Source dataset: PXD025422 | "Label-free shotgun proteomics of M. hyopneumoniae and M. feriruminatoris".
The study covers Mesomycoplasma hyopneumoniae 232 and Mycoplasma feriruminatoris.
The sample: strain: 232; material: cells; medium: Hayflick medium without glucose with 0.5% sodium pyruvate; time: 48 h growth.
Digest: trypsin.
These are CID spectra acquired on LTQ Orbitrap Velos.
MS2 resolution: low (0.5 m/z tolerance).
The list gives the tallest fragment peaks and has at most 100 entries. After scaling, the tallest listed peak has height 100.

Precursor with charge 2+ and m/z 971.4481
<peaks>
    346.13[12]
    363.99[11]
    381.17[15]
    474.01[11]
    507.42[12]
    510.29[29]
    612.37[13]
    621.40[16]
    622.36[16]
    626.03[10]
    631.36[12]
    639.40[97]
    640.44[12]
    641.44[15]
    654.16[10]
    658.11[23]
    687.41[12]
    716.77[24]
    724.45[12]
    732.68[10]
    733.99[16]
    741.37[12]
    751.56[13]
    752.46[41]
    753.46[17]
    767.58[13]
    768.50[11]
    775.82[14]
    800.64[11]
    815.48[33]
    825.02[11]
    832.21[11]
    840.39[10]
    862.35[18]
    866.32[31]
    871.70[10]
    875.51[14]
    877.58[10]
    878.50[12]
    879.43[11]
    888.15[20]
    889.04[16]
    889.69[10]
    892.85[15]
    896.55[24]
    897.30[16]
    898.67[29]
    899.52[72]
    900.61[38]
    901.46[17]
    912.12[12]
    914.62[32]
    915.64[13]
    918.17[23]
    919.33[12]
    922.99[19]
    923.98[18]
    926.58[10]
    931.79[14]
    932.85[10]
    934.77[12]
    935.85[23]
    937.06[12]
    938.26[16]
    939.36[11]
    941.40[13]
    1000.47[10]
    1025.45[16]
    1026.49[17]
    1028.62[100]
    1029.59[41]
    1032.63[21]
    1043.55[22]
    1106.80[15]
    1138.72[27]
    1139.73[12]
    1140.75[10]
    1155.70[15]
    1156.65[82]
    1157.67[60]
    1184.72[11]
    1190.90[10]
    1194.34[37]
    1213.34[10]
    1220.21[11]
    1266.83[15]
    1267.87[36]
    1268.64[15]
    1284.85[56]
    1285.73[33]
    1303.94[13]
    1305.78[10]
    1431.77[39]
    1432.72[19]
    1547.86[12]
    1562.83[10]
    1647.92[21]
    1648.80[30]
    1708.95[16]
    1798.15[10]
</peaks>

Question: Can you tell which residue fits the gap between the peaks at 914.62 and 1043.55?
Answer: Difference 128.93, in line with glutamate (E) (residue mass 129.04).

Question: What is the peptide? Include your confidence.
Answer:
1. FFTDFQQEFIEEFSK [99%]

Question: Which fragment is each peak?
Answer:
- 1028.62: y8
- 639.40: y5
- 1156.65: y9
- 899.52: y7
- 1157.67: y9 13C
- 1284.85: y10
- 752.46: y6
- 1029.59: y8 13C
- 1431.77: y11
- 900.61: y7 13C
- 1285.73: y10 13C
- 815.48: y13-H2O^2
- 914.62: b7
- 510.29: y4
- 896.55: b7-H2O
- 1043.55: b8
- 1647.92: y13
- 1026.49: b8-NH3
- 753.46: y6 13C
- 622.36: y5-NH3
- 1708.95: b13
- 621.40: y5-H2O
- 1025.45: b8-H2O
- 381.17: y3
- 915.64: b7 13C

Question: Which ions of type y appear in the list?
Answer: y3, y4, y5, y6, y7, y8, y9, y10, y11 and y13.